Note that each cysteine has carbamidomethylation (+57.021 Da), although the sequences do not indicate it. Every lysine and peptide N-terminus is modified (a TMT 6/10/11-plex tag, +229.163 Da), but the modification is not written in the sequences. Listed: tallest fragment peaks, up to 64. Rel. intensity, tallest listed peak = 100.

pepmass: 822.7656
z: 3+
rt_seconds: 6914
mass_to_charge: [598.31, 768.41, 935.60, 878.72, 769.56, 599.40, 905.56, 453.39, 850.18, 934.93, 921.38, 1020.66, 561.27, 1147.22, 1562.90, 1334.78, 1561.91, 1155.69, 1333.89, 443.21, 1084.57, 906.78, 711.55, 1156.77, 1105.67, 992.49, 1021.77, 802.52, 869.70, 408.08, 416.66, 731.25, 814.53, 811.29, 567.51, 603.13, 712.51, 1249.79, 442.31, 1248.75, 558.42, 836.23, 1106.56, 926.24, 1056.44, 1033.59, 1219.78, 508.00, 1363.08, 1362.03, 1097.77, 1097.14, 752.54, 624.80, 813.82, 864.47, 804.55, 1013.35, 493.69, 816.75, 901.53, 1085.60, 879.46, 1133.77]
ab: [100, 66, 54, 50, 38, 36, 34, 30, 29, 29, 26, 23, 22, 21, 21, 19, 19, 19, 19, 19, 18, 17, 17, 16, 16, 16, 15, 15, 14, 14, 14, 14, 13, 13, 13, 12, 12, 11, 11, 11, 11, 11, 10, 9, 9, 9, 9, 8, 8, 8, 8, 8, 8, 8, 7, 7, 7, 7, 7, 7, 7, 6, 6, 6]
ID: NVCQTCILDLDHGLPVQVR
Confidence: confident
Mods: only the fixed ones | Intensity explained: 63% | Cleavages seen: 11 of 18 | Source protein: Pre-mRNA-splicing factor RBM22 (PAPYR_4879, A0ABQ8UN12) | Protein's organism: Paratrimastix pyriformis
Ion assignments: 598.31 (y5+); 711.55 (y6+); 768.41 (y7+); 905.56 (y8+); 453.39 (y8++); 1020.66 (y9+); 1133.77 (y10+); 567.51 (y10++); 1248.75 (y11+); 624.80 (y11++); 1362.03 (y12+); 443.21 (b2+); 992.49 (b6+); 1105.67 (b7+); 1333.89 (b9+); 1561.91 (b11+); 850.18 (b12++); 878.72 (b13++); 934.93 (b14++); 1097.14 (b17++); 558.42 (y10-H2O++); 814.53 (b5-H2O+); 869.70 (b13-H2O++); 926.24 (b14-H2O++); 804.55 (a5+); 599.40 (y5+ M+1); 769.56 (y7+ M+1); 1021.77 (y9+ M+1); 1106.56 (b7+ M+1); 1334.78 (b9+ M+1); 1363.08 (y12+ M+1); 1562.90 (b11+ M+1)

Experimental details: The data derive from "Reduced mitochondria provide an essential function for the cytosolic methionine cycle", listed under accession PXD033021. Source organism: Paratrimastix pyriformis. The sample: material: cells; tmt channels: differential centrifugation subcellular fractions (LOPIT). The peptides come from proteins digested with trypsin. Acquired on Orbitrap Fusion with CID. Expect fragment mass errors of up to 0.5 m/z.